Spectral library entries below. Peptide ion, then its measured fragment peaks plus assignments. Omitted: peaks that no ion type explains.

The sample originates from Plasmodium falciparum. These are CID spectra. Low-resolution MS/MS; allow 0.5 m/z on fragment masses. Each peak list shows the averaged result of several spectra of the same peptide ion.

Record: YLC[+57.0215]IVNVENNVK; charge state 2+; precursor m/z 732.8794
pic 816.39 / 100 = y7, pic 915.42 / 80 = y8, pic 649.26 / 47 = b5, pic 862.41 / 31 = b7, pic 1188.48 / 28 = y10, pic 991.37 / 19 = b8, pic 650.37 / 10 = b5 13C, pic 746.31 / 10 = b6-NH3
pic 763.40 / 8 = b6, pic 974.43 / 7 = b8-NH3, pic 992.49 / 6 = b8 13C, pic 1219.45 / 6 = b10, pic 1202.51 / 4 = b10-NH3
Match confidence: 0.99

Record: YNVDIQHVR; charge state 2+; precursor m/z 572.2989
pic 563.64 / 100 = p-H2O^2, pic 767.41 / 95 = y6, pic 866.47 / 57 = y7, pic 278.19 / 56 = b2, pic 652.44 / 55 = y5, pic 433.86 / 55 = y7^2, pic 411.33 / 45 = y3, pic 491.02 / 34 = y8^2
pic 768.50 / 34 = y6 13C, pic 653.42 / 21 = y5 13C, pic 867.49 / 21 = y7 13C, pic 274.20 / 18 = y2, pic 870.40 / 16 = b7, pic 412.36 / 13 = y3 13C, pic 175.15 / 12 = y1, pic 871.47 / 10 = b7 13C
pic 326.75 / 9 = y5^2, pic 377.05 / 9 = b3, pic 605.29 / 8 = b5
Match confidence: 0.99

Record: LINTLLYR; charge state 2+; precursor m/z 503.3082
pic 494.46 / 100 = p-H2O^2, pic 779.45 / 77 = y6, pic 338.32 / 42 = y2, pic 780.47 / 25 = y6 13C, pic 555.36 / 18 = b5, pic 227.02 / 17 = b2, pic 341.02 / 16 = b3, pic 668.47 / 12 = b6
pic 199.21 / 12 = a2, pic 564.30 / 10 = y4, pic 665.44 / 9 = y5, pic 537.36 / 8 = b5-H2O, pic 442.17 / 8 = b4, pic 762.42 / 5 = y6-NH3, pic 414.38 / 5 = a4, pic 761.56 / 5 = y6-H2O
pic 174.99 / 5 = y1
Match confidence: 0.99